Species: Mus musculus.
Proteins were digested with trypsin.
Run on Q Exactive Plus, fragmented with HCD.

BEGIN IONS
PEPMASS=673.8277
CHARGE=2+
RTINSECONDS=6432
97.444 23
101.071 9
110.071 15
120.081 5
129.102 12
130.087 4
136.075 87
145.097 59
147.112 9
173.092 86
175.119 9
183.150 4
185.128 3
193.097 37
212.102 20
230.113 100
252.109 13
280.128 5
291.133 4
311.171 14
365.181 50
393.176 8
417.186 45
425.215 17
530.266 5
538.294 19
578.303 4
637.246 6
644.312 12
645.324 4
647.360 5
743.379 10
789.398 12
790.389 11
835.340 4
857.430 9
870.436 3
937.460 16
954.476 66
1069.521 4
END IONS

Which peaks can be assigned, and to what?
110.071 = imm. H; 120.081 = imm. F; 136.075 = imm. Y; 145.097 = a2; 173.092 = b2; 212.102 = b3-H2O; 230.113 = b3; 252.109 = HN internal; 280.128 = y2; 311.171 = PNV internal; 365.181 = a4; 393.176 = b4; 417.186 = y3; 425.215 = PNVN internal; 530.266 = y4; 538.294 = PNVNI internal; 644.312 = y5; 743.379 = y6; 857.430 = y7; 937.460 = y8-NH3; 954.476 = y8

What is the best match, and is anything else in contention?
TAGYPNVNIHNF - 99%